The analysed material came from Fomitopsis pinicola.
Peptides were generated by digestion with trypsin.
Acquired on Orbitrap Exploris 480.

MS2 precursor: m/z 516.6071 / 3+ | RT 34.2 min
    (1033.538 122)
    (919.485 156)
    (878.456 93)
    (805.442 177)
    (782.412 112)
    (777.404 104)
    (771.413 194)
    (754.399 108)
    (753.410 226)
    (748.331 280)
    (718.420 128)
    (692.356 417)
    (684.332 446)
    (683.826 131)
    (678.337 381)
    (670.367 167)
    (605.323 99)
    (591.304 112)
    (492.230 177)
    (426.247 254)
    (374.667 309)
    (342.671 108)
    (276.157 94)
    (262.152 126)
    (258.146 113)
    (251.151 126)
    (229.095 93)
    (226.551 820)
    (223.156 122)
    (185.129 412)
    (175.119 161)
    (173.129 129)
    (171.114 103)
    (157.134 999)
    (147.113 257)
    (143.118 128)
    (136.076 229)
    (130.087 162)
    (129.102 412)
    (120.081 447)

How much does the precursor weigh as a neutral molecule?
It is 1546.799 Da, since (m/z − 1.00728) × 3 gives that value.

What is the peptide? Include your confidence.
ARPTPFTVSVSEEK (99%)

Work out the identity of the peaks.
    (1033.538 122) [?]
    (919.485 156) [?]
    (878.456 93) [y8]
    (805.442 177) [?]
    (782.412 112) [?]
    (777.404 104) [y7]
    (771.413 194) [b7]
    (754.399 108) [b7-NH3]
    (753.410 226) [b7-H2O]
    (748.331 280) [?]
    (718.420 128) [?]
    (692.356 417) [b13-H2O^2]
    (684.332 446) [?]
    (683.826 131) [?]
    (678.337 381) [y6]
    (670.367 167) [b6]
    (605.323 99) [?]
    (591.304 112) [y5]
    (492.230 177) [y4]
    (426.247 254) [b4]
    (374.667 309) [?]
    (342.671 108) [?]
    (276.157 94) [y2]
    (262.152 126) [b5^2]
    (258.146 113) [y2-H2O]
    (251.151 126) [?]
    (229.095 93) [?]
    (226.551 820) [?]
    (223.156 122) [?]
    (185.129 412) [?]
    (175.119 161) [?]
    (173.129 129) [?]
    (171.114 103) [?]
    (157.134 999) [?]
    (147.113 257) [y1]
    (143.118 128) [?]
    (136.076 229) [?]
    (130.087 162) [y1-NH3]
    (129.102 412) [y1-H2O]
    (120.081 447) [imm. F]

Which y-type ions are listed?
y1, y2, y4, y5, y6, y7 and y8.

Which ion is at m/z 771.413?
For m/z 771.413, the assignment is b7: the first 7 residues (ARPTPFT), charge 1+.

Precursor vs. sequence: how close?
By calculation the m/z is 516.6070, which means an error of +0.2 ppm.